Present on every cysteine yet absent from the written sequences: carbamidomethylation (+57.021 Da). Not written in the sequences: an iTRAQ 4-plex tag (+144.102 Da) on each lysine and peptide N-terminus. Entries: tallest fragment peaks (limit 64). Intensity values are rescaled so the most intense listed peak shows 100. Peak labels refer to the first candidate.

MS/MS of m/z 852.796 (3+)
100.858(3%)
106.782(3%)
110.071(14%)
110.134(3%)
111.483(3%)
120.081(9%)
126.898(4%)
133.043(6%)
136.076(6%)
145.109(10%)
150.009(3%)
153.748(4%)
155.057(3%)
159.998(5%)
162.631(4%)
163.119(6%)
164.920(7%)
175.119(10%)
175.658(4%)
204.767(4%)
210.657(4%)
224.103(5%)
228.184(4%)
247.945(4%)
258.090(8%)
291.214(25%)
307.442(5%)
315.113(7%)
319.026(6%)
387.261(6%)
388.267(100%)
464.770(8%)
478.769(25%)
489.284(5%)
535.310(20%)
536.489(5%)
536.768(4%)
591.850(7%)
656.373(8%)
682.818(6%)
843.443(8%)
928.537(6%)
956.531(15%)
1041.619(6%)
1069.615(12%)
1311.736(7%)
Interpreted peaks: 291.214 = y1 +K | 388.267 = y2 +P | 843.443 = b6 | 956.531 = b7 +L | 478.769 = b7^2+ | 1069.615 = b8 +L | 535.310 = b8^2+ | 591.850 = b9^2+ +L | 1311.736 = b10 +E | 656.373 = b10^2+ | 928.537 = a7 | 1041.619 = a8 | 258.090 = int. PC | 315.113 = int. GPC | 120.081 = imm. F | 133.043 = imm. C(cam) | 145.109 = intact tag
Ranked matches:
- AVREENLLLEAFGPCLPDPK [very likely, 90%]
Calculated mass: 2555.3661 Da
Source protein: Calaxin (Clxn, Q9D3N2)
Residues: 174-193
Organism: Mus musculus
Measured neutral mass: 2555.366 Da

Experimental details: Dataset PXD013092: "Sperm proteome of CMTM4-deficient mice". The material is from Mus musculus. Protease: trypsin. Acquisition instrument: Q Exactive.